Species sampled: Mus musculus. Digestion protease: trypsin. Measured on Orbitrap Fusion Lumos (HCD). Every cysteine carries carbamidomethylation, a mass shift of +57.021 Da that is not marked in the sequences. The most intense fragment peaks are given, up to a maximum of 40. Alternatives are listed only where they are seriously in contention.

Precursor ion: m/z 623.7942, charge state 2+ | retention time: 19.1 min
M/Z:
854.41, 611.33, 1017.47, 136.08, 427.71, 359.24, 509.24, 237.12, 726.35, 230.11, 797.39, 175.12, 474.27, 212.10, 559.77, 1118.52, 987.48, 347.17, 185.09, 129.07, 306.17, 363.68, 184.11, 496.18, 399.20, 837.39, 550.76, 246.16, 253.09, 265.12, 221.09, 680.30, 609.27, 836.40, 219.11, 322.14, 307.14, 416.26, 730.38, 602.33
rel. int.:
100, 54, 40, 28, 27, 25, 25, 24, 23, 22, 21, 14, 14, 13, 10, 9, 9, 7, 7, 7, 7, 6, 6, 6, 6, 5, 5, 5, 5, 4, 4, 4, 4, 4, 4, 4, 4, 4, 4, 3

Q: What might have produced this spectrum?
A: GATYGADHDLAR (secure, 99%)

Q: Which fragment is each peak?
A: b2 129.07; imm(Y) 136.08; y1 175.12; b3-H2O 212.10; int(YG) 221.09; b3 230.11; int(TY-CO) 237.12; y2 246.16; int(DH) 253.09; int(TY) 265.12; int(TYG) 322.14; y3 359.24; y6 2+ 363.68; y7 2+ 399.20; y8 2+ 427.71; y4 474.27; y9 2+ 509.24; y10-H2O 2+ 550.76; y10 2+ 559.77; y5 611.33; y6 726.35; y7 797.39; y8-H2O 836.40; y8-NH3 837.39; y8 854.41; y9 1017.47; y10 1118.52

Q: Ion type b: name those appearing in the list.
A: b2 and b3.